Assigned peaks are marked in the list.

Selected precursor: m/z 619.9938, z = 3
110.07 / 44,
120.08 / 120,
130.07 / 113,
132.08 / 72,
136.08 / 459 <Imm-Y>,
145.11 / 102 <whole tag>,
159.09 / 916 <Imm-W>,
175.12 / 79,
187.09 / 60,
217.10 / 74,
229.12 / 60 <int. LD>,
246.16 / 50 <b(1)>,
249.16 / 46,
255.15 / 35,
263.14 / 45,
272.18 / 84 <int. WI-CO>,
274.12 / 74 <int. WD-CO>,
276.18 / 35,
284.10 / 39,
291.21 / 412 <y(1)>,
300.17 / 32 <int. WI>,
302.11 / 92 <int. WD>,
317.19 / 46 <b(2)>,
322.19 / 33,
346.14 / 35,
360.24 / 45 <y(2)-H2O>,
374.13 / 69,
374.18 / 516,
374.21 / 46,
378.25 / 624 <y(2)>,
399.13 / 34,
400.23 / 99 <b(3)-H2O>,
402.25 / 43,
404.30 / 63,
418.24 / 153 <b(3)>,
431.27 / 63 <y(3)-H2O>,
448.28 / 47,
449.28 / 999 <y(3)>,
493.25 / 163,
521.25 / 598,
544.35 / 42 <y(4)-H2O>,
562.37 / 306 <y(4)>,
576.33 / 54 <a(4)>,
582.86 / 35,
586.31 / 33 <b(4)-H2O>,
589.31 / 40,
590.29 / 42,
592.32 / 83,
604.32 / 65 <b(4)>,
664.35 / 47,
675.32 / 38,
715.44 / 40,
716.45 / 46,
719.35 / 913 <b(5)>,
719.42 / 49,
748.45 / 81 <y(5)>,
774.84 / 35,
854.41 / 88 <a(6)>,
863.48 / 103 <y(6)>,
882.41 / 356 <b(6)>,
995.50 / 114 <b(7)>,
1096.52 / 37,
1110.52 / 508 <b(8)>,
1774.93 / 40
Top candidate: (itraq4)-TATWDYLDWIASK(itraq4) - 99%
Modified residues: an iTRAQ 4-plex tag on the N-terminus and an iTRAQ 4-plex tag on K13; Molecular formula: C82[13C]6H128N18[15N]2O24; Theoretical neutral mass: 1856.9552 Da; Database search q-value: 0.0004; Organism: Mus musculus; Termini: one end was not made by the enzyme

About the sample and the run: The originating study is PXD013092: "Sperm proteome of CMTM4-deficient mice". Species: Mus musculus. Sample details: material: sperm; itraq mix: Cmtm4 knockout and wild type. Protease for the digest: trypsin. The peptides were measured on Q Exactive.